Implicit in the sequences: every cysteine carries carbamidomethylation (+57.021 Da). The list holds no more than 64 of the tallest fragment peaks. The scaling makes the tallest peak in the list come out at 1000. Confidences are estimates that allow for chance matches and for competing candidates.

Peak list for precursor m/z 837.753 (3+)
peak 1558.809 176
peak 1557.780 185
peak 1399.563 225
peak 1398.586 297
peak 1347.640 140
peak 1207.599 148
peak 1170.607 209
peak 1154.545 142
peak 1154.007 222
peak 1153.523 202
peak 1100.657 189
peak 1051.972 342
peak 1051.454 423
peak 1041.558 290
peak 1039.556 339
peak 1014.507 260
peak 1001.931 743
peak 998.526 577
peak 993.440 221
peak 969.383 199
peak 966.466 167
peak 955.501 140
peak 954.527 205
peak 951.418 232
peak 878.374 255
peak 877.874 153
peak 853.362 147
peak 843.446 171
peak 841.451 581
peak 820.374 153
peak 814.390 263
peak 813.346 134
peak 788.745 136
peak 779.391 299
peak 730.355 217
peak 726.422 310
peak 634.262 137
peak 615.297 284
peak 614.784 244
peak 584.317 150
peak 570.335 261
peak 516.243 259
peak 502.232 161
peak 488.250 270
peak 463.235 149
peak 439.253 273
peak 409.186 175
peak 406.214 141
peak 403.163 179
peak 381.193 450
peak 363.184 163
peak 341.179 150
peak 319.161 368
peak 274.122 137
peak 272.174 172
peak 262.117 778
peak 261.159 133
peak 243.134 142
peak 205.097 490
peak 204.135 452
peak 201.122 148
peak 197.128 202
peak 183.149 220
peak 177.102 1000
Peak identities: 272.174 y2; 274.122 b2; 403.163 b3; 502.232 b4; 570.335 y5; 726.422 y7; 841.451 y8; 954.527 y9; 1041.558 y10; 1170.607 y11
Sequence: CLEVLQANDNALESLDGVANLPR
Probability: 0.90
PTMs: only the fixed ones
Molecular formula: C105H175N31O38S
Cleavages seen: 10 of 22
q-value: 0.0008
Protein: Geranylgeranyl transferase type-2 subunit alpha (Rabggta, G3HDD1)
Position in protein: 487-509
Taxon: Cricetulus griseus
Stretches of unproven order: C1-L2, L5-L12, G17-V18, A19-L21, P22-R23

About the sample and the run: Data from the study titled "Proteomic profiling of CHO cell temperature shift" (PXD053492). The sample was obtained from Cricetulus griseus. Sample details: strain: CHO-K1 (monoclonal antibody producing); material: cells; medium: SFM-II; treatment: temperature shift to 31 °C. For digestion, trypsin was used. Note that the data were acquired on Orbitrap Eclipse with HCD fragmentation.